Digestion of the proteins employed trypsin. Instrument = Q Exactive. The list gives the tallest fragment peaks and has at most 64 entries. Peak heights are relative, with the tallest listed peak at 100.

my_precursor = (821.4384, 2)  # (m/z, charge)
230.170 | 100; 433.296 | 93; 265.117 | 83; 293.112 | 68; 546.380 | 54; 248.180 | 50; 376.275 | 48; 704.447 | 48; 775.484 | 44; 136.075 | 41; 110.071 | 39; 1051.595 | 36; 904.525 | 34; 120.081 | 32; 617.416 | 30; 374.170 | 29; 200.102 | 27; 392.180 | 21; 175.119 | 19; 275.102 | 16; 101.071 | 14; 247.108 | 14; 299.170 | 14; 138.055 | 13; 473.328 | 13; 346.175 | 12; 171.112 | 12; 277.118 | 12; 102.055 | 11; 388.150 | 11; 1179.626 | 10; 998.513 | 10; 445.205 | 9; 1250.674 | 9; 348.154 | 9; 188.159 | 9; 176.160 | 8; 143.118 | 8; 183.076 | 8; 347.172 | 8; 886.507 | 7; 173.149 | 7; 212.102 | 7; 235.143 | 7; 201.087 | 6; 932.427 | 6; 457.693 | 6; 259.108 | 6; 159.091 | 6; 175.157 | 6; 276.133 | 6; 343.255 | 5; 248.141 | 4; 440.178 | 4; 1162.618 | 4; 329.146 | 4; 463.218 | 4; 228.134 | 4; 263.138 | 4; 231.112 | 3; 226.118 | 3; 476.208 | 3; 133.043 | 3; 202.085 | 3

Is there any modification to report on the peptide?
Yes. Present: a TMT 6/10/11-plex tag on K13.

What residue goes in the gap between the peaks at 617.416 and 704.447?
The gap is 87.031, which matches serine (S), residue mass 87.032.

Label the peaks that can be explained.
y1 +K[TMT6plex] 376.275, y2 +G 433.296, y3 +L 546.380, y4 +A 617.416, y5 +S 704.447, y6 +A 775.484, y7 +E 904.525, y8 +F 1051.595, b2 +EY 293.112, b3 +V 392.180, b4 +A 463.218, y9-NH3 1162.618, b2-H2O 275.102, b3-H2O 374.170, b4-H2O 445.205, a1 102.055, a2 265.117, internal VA-CO 143.118, internal VA 171.112, internal EA-H2O 183.076, internal AQ 200.102, internal EA 201.087, internal YV-CO 235.143, internal QF-CO 248.141, internal FE-H2O 259.108, internal YV 263.138, internal QF 276.133, internal FE 277.118, internal VAQ 299.170, internal AQF 347.172, internal FEA 348.154, Imm-Q 101.071, Imm-F 120.081, Imm-Y 136.075, cleaved tag 230.170

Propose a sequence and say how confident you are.
EYVAQFEASALGK[TMT6plex]
Estimated confidence: very strong